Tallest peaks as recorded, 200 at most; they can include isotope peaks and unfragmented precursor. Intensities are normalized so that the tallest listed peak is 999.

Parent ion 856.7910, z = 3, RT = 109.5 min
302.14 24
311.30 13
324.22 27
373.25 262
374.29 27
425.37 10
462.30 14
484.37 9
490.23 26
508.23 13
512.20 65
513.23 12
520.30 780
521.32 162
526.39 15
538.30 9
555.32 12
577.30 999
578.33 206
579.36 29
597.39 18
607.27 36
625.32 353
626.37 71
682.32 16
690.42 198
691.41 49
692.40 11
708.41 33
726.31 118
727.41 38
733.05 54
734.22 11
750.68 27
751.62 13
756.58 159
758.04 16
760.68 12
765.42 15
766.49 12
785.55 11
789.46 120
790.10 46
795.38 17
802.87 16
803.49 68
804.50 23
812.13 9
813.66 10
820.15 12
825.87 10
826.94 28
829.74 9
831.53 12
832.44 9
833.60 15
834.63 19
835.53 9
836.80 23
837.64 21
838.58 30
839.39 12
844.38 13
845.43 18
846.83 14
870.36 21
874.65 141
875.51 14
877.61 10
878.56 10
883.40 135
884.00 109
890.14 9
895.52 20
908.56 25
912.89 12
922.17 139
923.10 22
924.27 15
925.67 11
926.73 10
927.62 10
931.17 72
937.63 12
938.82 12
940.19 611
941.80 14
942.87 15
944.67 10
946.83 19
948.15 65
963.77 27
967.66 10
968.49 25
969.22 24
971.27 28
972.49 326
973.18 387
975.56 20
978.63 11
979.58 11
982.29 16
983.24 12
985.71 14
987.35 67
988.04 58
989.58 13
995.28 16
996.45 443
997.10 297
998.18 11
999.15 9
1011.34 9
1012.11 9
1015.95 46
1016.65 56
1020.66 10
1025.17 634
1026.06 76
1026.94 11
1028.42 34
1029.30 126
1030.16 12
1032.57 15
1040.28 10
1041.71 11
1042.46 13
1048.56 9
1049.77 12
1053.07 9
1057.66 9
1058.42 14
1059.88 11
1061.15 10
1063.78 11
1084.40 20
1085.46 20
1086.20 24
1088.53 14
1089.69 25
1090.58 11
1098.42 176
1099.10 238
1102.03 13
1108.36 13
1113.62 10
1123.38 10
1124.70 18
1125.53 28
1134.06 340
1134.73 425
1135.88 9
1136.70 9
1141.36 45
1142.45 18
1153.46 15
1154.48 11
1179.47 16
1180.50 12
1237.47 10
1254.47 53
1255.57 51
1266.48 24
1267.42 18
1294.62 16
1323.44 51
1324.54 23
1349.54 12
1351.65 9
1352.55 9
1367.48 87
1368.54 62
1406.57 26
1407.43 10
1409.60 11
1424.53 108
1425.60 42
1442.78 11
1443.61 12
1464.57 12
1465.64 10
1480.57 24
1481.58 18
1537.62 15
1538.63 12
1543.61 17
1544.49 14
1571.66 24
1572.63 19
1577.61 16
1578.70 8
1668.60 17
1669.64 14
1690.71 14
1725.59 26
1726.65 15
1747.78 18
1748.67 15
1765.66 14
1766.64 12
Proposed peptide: SDVPIITPNELTEADGLLLGFPTR
Probability: 99%
Formula: C115H186N28O38
Precursor mass error: +1.1 ppm
Explained intensity: 59%
Bond coverage: 10 of 23
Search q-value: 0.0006
Protein match: NAD(P)H dehydrogenase (quinone) (KIW84_072770, A0A9D4VPG2)
Species: Pisum sativum
Annotation: y5+ 577.30; y4+ 520.30; b20++ 1025.17; b18++ 940.19; b19++ 996.45; b6+ 625.32; y21++ 1134.06; y18++ 972.49; y3+ 373.25; y5+ M+1 578.33; y6+ 690.42; b21++ 1098.42; y4+ M+1 521.32; b17-H2O++ 874.65; y17++ 922.17; b17++ 883.40; y19++ 1029.30; b15-H2O++ 789.46; b7+ 726.31; b18-H2O++ 931.17; b6+ M+1 626.37; y7+ 803.49; b5+ 512.20; y6+ M+1 691.41; b7+ M+1 727.41; b6-H2O+ 607.27; b7-H2O+ 708.41; b16++ 826.94; y3+ M+1 374.29; b21-H2O++ 1089.69; b3+ 302.14; y7+ M+1 804.50; b5+ M+1 513.23

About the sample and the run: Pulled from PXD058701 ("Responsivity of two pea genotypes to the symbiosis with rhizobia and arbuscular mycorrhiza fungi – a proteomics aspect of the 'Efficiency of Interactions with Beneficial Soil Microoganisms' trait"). Sample organism: Lathyrus oleraceus. Experimental condition: strain: k-3358 (low responsive); material: root; treatment: Rhizobium leguminosarum bv. viciae RCAM 1026 + arbuscular mycorrhizal fungi; time: 4 weeks growth; medium: non-sterile soil. Proteolysis was carried out with trypsin. The measurements used LTQ Orbitrap as the mass spectrometer and CID for fragmentation. Fragment m/z values are accurate only to about 0.5.